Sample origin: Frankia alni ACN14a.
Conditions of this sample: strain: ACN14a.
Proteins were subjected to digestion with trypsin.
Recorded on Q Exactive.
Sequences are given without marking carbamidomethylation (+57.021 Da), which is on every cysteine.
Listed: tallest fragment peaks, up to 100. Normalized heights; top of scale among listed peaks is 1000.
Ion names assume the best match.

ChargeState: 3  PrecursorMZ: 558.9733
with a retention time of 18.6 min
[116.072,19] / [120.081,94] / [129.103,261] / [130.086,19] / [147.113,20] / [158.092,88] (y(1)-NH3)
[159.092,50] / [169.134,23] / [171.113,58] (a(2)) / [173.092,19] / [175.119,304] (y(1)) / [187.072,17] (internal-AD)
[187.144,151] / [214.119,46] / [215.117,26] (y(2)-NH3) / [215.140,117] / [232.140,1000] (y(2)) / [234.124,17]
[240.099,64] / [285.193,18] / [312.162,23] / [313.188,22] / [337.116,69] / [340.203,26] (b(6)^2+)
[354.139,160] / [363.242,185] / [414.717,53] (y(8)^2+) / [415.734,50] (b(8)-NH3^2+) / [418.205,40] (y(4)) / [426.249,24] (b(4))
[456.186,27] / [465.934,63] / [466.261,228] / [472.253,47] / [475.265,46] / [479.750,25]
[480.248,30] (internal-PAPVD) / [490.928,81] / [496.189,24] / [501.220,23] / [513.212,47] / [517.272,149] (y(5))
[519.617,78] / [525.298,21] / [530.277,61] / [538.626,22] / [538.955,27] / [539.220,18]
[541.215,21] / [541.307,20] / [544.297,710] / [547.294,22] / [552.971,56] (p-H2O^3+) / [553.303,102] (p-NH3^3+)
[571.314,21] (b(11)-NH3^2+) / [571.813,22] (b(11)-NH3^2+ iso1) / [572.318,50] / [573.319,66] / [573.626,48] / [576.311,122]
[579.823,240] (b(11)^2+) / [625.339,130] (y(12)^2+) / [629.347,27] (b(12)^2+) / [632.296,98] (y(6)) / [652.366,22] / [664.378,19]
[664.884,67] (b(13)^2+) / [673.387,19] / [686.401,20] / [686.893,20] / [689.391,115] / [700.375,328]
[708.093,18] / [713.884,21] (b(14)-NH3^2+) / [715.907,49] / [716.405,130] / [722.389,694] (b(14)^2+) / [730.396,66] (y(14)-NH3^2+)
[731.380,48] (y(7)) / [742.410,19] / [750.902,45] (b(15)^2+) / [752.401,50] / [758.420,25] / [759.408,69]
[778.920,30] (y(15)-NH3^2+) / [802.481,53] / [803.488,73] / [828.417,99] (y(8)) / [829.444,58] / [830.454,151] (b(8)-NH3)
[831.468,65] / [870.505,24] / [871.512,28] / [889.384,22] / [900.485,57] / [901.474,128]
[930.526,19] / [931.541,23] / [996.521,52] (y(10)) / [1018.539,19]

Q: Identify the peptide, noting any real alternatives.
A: TPARPRPAPVDVADGR, high, 99%

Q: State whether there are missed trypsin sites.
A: No, none.